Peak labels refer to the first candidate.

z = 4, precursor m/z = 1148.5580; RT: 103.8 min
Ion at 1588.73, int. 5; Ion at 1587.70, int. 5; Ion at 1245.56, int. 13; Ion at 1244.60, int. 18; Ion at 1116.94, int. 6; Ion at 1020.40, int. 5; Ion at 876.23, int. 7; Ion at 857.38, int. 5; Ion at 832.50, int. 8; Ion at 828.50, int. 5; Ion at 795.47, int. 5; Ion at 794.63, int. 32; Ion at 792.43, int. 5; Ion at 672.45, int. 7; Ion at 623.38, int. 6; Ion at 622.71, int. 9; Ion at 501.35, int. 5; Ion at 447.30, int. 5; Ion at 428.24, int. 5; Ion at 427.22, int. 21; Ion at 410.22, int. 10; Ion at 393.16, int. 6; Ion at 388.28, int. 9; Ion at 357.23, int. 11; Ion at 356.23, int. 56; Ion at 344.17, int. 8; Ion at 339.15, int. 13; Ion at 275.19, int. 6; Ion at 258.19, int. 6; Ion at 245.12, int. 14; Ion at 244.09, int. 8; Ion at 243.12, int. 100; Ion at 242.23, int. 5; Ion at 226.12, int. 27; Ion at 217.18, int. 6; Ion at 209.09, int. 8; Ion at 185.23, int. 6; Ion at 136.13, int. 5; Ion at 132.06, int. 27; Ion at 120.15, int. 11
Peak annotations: 275.19 -> y2 | 388.28 -> y3 | 501.35 -> y4 | 792.43 -> y6 | 1244.60 -> y9 | 622.71 -> y9++ | 1587.70 -> y12 | 794.63 -> y12++ | 243.12 -> b2 | 356.23 -> b3 | 427.22 -> b4 | 258.19 -> y2-NH3 | 226.12 -> b2-NH3 | 339.15 -> b3-NH3 | 410.22 -> b4-NH3 | 120.15 -> immonium F | 136.13 -> immonium Y | 357.23 -> b3 isotope | 428.24 -> b4 isotope | 1245.56 -> y9 isotope | 1588.73 -> y12 isotope
Best match: NQLAFDPTTTASLRPYTSEEEFIDNYPFVPW(diox)HYQILQK
Certainty: very low, 35%

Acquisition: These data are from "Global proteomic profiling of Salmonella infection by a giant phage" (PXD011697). The sample: organism: Salmonella enterica serovar Typhimurium; material: cells; medium: M9CA medium with glucose. Proteins were proteolysed with trypsin. The spectra were recorded on Orbitrap Fusion Lumos. The fragment scans are low resolution (about ±0.5 m/z).